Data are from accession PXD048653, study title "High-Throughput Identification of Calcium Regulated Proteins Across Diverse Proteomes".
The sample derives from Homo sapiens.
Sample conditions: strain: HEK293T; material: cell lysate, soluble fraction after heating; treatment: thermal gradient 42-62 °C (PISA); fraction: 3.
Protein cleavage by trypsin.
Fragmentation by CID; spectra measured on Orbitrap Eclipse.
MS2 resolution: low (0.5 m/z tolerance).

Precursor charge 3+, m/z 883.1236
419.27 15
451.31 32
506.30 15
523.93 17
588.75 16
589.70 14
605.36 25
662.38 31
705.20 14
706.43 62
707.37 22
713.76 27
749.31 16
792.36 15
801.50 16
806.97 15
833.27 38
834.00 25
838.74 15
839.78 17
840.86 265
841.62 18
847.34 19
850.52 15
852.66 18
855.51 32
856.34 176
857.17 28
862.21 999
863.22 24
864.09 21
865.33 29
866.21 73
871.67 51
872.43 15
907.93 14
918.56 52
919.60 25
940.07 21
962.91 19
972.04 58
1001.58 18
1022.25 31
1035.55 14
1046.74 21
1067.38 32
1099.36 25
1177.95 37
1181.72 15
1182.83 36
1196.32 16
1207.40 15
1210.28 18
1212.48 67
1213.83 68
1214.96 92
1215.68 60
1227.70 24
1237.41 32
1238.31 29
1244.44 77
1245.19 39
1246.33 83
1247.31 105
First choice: (+304.21)-NSVTPDM(+15.99)M(+15.99)EEMYK(+304.21)K(+304.21)
Assignment confidence: 0.70
Close rivals: (+304.21)-NSVTPDM(+15.99)MEEM(+15.99)YK(+304.21)K(+304.21) (confidence 0.15); (+304.21)-NSVTPDMM(+15.99)EEM(+15.99)YK(+304.21)K(+304.21) (confidence 0.10)
These differ only in where the modification sits.
Neutral mass: 2646.349 Da
Annotated peaks for the leading candidate:
451.31 y1
605.36 b3
662.38 b9-H2O 2+
706.43 b4
707.37 b4 iso1
856.34 y8-H2O 2+
918.56 b6
919.60 b6 iso1
1022.25 y11 2+
1046.74 y3
1212.48 b8